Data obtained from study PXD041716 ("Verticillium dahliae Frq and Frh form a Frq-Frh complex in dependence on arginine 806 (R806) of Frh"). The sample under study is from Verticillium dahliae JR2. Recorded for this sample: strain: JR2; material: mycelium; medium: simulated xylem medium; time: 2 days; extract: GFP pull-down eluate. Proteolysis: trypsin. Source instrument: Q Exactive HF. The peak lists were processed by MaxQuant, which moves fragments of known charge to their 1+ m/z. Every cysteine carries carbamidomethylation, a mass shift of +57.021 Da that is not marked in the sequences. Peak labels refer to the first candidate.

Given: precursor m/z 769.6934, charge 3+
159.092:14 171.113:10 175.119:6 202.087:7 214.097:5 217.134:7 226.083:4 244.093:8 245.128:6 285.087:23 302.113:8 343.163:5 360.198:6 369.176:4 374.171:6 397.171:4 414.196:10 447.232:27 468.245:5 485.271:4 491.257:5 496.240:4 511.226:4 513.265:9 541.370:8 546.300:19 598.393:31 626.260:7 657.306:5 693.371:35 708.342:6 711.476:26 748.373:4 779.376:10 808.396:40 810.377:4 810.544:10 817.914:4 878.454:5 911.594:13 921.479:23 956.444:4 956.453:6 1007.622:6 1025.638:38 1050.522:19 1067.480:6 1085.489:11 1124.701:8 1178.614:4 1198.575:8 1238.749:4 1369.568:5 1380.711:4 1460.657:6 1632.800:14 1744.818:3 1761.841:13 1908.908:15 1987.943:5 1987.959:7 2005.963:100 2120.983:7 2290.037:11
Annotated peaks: imm W = 159.092; y1 = 175.119; PF-CO internal = 217.134; PF internal = 245.128; b2 = 302.113; y3 = 360.198; PFE internal = 374.171; y4 = 447.232; y5 = 546.300; PFEHD internal = 626.260; y6 = 693.371; y13²⁺ = 748.373; y7 = 808.396; y8 = 921.479; y9 = 1050.522; y10 = 1178.614; b11-NH3 = 1369.568; y12 = 1380.711; y14 = 1632.800; y15-NH3 = 1744.818; y15 = 1761.841; y16 = 1908.908; y17-H2O = 1987.959; y17 = 2005.963; y18 = 2120.983
Top candidate: WDPFEHDTTKELDFVSGQR, probability 99%
Modifications: none; Molecular formula: C103H147N27O34; Calculated monoisotopic mass: 2306.0604 Da; Precursor mass error: -0.9 ppm; Backbone bonds with an ion: 16 of 18; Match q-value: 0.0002; Order not fixed by the main ion series: G17-Q18